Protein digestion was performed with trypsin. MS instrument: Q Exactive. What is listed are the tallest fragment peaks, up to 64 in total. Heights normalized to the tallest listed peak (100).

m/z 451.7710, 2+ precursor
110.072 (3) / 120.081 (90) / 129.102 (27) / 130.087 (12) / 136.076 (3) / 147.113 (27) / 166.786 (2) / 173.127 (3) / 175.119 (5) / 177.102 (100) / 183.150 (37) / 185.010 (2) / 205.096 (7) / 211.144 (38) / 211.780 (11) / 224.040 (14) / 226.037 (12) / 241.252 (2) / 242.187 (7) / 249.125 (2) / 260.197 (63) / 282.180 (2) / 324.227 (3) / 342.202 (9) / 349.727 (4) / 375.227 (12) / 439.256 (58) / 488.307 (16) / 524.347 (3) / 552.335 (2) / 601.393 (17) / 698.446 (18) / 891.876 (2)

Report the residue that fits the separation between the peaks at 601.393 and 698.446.
The separation is 97.053, consistent with proline (P) at residue mass 97.053.

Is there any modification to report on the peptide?
None.

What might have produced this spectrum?
GFPLIDIK
Match confidence: almost certain
Also possible: none

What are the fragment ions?
F immonium 120.081; y1-H2O+ 129.102; y1-NH3+ 130.087; y1+ 147.113; a2+ 177.102; internal PL-CO 183.150; b2+ 205.096; internal PL 211.144; y2-H2O+ 242.187; y2+ 260.197; internal PLI 324.227; internal LID 342.202; y6++ 349.727; y3+ 375.227; internal PLID 439.256; y4+ 488.307; y5+ 601.393; y6+ 698.446

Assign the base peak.
Ion a2+ is the peak at m/z 177.102: the first 2 residues (GF), charge 1+, minus CO.

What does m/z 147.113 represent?
You are looking at y1+ at m/z 147.113, which corresponds to the last residue (K), charge 1+.

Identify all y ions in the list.
y1, y2, y3, y4, y5 and y6.